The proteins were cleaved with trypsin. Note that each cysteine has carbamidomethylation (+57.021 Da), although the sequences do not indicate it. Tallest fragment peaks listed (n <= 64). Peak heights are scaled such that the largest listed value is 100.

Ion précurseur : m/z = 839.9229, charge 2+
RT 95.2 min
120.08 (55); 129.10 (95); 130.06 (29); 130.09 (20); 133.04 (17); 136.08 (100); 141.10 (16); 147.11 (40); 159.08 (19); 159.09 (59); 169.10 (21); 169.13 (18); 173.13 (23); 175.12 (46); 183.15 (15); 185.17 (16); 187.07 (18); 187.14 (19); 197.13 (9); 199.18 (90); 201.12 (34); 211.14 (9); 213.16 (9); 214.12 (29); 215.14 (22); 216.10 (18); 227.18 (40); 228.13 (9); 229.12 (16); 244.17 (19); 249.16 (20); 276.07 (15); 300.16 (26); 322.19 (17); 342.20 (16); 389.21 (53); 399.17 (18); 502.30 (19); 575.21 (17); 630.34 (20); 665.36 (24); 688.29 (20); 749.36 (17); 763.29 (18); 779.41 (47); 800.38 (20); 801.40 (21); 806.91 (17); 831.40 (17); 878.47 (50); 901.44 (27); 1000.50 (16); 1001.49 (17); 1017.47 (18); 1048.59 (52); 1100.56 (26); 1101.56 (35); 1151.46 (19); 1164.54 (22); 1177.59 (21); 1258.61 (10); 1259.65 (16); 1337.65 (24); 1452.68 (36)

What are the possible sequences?
IIDCEGLVNYINQK
Estimated confidence: fairly confident, 90%
Lower-ranked matches: -

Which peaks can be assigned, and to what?
129.10 is y1-H2O; 130.09 is y1-NH3; 133.04 is imm C(cam); 136.08 is imm Y; 147.11 is y1; 199.18 is a2; 227.18 is b2; 300.16 is EGL internal; 342.20 is b3; 389.21 is y3; 502.30 is y4; 665.36 is y5; 688.29 is b6; 779.41 is y6; 878.47 is y7; 1048.59 is y9; 1337.65 is y11; 1452.68 is y12

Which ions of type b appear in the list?
b2, b3 and b6.

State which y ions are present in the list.
y1, y3, y4, y5, y6, y7, y9, y11 and y12.

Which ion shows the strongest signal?
The annotation at m/z 136.08 is imm Y, which stands for the immonium ion of tyrosine.

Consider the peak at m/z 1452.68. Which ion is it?
What appears at m/z 1452.68 is y12, namely the last 12 residues (DCEGLVNYINQK), charge 1+.